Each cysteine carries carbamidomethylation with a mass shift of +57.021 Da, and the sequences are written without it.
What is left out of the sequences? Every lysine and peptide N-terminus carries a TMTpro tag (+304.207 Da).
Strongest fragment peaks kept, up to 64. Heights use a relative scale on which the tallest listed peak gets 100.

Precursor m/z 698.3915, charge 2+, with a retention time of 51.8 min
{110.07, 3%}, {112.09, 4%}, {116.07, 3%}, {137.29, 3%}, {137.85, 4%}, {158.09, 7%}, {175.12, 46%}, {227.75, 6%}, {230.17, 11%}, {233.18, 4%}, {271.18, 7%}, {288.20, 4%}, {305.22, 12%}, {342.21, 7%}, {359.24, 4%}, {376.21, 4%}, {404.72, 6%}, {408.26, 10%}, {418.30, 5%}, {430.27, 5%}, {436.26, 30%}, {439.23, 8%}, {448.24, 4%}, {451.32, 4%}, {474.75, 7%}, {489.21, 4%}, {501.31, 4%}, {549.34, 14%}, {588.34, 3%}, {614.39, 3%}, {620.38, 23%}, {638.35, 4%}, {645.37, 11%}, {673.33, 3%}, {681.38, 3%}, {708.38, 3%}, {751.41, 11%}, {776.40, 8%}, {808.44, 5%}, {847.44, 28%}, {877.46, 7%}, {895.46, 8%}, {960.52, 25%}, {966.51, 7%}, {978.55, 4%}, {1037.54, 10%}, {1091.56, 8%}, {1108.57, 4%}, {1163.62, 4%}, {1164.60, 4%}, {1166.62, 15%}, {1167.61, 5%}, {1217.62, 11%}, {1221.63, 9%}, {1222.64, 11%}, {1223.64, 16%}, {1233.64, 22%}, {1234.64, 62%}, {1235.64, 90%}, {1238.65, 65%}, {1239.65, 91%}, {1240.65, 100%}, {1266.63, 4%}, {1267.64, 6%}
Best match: MIAMGSAAALR 0.99
Molecular formula: C53[13C]7H107N15[15N]2O16S2
Theoretical neutral mass: 1394.7699 Da
Intensity explained: 33%
Observed mass: 1394.768 Da
Peak annotations:
{110.07, 3%} "?", {112.09, 4%} "R-NH3 immonium", {116.07, 3%} "?", {137.29, 3%} "?", {137.85, 4%} "?", {158.09, 7%} "y1-NH3", {175.12, 46%} "y1", {227.75, 6%} "?", {230.17, 11%} "?", {233.18, 4%} "?", {271.18, 7%} "y2-NH3", {288.20, 4%} "y2", {305.22, 12%} "intact tag", {342.21, 7%} "y3-NH3", {359.24, 4%} "y3", {376.21, 4%} "?", {404.72, 6%} "?", {408.26, 10%} "a1", {418.30, 5%} "?", {430.27, 5%} "y4", {436.26, 30%} "b1", {439.23, 8%} "?", {448.24, 4%} "?", {451.32, 4%} "?", {474.75, 7%} "?", {489.21, 4%} "?", {501.31, 4%} "y5", {549.34, 14%} "b2", {588.34, 3%} "y6", {614.39, 3%} "?", {620.38, 23%} "b3", {638.35, 4%} "?", {645.37, 11%} "y7", {673.33, 3%} "?", {681.38, 3%} "?", {708.38, 3%} "?", {751.41, 11%} "b4", {776.40, 8%} "y8", {808.44, 5%} "b5", {847.44, 28%} "y9", {877.46, 7%} "b6-H2O", {895.46, 8%} "b6", {960.52, 25%} "y10", {966.51, 7%} "b7", {978.55, 4%} "?", {1037.54, 10%} "b8", {1091.56, 8%} "?", {1108.57, 4%} "b9", {1163.62, 4%} "?", {1164.60, 4%} "?", {1166.62, 15%} "?", {1167.61, 5%} "?", {1217.62, 11%} "?", {1221.63, 9%} "?", {1222.64, 11%} "?", {1223.64, 16%} "?", {1233.64, 22%} "?", {1234.64, 62%} "?", {1235.64, 90%} "?", {1238.65, 65%} "?", {1239.65, 91%} "?", {1240.65, 100%} "?", {1266.63, 4%} "?", {1267.64, 6%} "?"

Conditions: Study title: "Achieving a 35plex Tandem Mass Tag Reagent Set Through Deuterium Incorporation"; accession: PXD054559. The sample analysed here came from Homo sapiens. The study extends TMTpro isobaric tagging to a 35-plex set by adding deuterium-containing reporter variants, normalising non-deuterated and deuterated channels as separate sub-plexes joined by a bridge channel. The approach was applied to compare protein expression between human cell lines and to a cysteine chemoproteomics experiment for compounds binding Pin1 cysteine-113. The sample: material: cells. Proteins were subjected to digestion with trypsin. Fragmentation = HCD.